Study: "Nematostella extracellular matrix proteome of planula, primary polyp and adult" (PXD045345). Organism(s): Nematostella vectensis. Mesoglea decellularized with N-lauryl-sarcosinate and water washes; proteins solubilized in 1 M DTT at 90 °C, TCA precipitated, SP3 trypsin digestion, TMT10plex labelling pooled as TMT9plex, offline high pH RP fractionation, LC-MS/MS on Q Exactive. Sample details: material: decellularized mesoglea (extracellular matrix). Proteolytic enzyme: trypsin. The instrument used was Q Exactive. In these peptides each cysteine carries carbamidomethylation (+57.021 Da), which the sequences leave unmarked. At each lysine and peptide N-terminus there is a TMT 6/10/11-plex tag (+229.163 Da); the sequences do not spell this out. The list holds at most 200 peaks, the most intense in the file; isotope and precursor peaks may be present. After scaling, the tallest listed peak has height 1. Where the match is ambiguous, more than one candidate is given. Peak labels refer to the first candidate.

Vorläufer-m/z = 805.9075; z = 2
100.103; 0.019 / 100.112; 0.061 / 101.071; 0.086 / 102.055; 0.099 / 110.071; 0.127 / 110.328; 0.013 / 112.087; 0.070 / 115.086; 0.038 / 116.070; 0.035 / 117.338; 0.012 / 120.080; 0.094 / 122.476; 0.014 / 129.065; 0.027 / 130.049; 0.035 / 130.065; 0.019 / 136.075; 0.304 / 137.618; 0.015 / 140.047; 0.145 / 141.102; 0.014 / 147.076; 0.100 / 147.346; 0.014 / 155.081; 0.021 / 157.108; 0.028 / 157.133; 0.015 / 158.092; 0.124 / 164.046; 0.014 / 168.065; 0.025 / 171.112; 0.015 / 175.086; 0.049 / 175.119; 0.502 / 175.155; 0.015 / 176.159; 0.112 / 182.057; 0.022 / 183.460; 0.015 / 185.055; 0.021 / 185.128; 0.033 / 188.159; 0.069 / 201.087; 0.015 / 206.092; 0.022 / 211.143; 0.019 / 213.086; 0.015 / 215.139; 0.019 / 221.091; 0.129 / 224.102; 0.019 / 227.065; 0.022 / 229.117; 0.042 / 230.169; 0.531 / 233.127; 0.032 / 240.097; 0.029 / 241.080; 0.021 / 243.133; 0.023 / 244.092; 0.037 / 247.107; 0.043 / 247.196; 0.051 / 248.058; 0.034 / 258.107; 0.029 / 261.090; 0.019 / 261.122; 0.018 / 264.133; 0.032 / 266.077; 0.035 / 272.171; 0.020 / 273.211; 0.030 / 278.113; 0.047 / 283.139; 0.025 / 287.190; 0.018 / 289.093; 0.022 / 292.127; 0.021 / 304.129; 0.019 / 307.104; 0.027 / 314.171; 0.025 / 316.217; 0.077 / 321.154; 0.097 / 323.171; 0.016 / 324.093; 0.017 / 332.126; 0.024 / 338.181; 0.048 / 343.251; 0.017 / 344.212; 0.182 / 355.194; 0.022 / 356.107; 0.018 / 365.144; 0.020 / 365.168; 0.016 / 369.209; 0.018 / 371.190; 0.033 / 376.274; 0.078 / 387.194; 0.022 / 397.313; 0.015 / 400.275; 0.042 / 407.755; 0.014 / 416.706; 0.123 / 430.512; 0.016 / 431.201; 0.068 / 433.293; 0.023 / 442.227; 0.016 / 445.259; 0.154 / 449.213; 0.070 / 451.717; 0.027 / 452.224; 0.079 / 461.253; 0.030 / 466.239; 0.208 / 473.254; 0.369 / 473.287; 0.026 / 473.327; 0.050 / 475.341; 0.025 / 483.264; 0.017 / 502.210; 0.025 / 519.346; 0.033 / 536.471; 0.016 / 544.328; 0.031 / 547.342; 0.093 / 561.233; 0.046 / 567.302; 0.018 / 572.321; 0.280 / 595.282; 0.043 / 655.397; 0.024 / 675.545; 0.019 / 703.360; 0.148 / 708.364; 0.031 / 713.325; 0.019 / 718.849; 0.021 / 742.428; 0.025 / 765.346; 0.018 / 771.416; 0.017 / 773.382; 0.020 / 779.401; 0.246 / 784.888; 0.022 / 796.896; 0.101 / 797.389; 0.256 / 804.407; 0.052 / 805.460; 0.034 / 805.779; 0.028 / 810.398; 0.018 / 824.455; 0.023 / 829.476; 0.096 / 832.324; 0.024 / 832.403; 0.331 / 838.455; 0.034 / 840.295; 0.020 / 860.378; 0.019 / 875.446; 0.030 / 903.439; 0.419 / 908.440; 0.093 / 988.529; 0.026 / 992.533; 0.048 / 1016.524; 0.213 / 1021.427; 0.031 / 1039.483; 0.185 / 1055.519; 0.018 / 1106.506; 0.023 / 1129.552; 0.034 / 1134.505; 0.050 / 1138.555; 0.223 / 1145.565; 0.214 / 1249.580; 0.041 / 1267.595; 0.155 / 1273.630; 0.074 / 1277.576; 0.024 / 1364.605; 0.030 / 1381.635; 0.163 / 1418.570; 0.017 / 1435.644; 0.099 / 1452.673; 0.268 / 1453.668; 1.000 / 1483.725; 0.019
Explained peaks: {"175.12": "y(1)", "338.18": "y(2)", "466.24": "y(3)", "595.28": "y(4)", "708.36": "y(5)", "779.40": "y(6)", "908.44": "y(7)", "1039.48": "y(8)", "1138.56": "y(9)", "1267.60": "y(10)", "344.21": "b(1)", "473.25": "b(2)", "572.32": "b(3)", "703.36": "b(4)", "832.40": "b(5)", "903.44": "b(6)", "1016.52": "b(7)", "1145.57": "b(8)", "1273.63": "b(9)", "157.11": "y(1)-H2O", "158.09": "y(1)-NH3", "321.15": "y(2)-NH3", "449.21": "y(3)-NH3", "1249.58": "y(10)-H2O", "316.22": "a(1)", "445.26": "a(2)", "544.33": "a(3)", "804.41": "a(5)", "875.45": "a(6)", "988.53": "a(7)", "796.90": "parent-H2O 2+", "797.39": "parent-NH3 2+", "157.13": "internal AL-CO", "185.13": "internal AL", "201.09": "internal EA", "215.14": "internal LE-CO", "229.12": "internal EV", "240.10": "internal EQ-H2O", "243.13": "internal LE", "258.11": "internal EQ", "261.09": "internal ME", "264.13": "internal QY-CO", "292.13": "internal QY", "314.17": "internal EAL", "332.13": "internal MEA", "371.19": "internal LEQ", "442.23": "internal ALEQ", "101.07": "imm Q", "102.06": "imm E", "112.09": "imm R-NH3", "136.08": "imm Y", "230.17": "whole tag"}
Ranked matches:
1) NEVMEALEQYR (prob. 0.99)
Modified residues: only the fixed ones; Monoisotopic mass: 1609.7973 Da; Mass error: +2.0 ppm; Intensity explained: 56%; Cleavages seen: 10 of 10; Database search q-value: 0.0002; Protein match: Protein UNC80 C-terminal domain-containing protein (NEMVEDRAFT_v1g214588, A7SML6); Species: Nematostella vectensis; Observed mass: 1609.800 Da; Order not shown by the fragments: none